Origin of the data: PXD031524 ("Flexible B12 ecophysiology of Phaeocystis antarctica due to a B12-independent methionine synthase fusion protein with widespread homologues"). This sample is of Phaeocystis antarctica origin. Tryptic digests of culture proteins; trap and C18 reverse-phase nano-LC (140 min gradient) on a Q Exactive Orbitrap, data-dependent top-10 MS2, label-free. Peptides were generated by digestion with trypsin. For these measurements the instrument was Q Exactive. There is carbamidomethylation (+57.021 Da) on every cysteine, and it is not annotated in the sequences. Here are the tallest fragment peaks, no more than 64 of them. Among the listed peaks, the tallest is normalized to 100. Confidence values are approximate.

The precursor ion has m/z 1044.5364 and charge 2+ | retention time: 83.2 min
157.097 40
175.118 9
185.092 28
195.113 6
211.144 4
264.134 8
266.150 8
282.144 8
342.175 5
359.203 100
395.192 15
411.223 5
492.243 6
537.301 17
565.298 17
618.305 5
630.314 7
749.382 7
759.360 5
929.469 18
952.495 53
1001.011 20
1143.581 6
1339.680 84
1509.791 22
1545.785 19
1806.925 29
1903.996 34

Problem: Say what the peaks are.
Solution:
mz,ion
175.12,y(1)
359.20,y(3)
630.31,y(6)
759.36,y(7)
929.47,y(9)
1143.58,y(11)
1339.68,y(13)
1509.79,y(15)
1806.93,y(18)
1904.00,y(19)
952.50,y(19)++
1001.01,y(20)++
185.09,b(2)
282.14,b(3)
749.38,b(8)
342.18,y(3)-NH3
264.13,b(3)-H2O
157.10,a(2)
195.11,int PP
211.14,int LP
266.15,int PPA
395.19,int PPAE
411.22,int PVVD
492.24,int PPPAE
565.30,int PPAEGL

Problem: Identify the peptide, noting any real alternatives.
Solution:
1. SPPPAEGLPVVDAVEGVDPSR (99%)

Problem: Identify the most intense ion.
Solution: m/z 359.203 = y(3); the last 3 residues (PSR), charge 1+.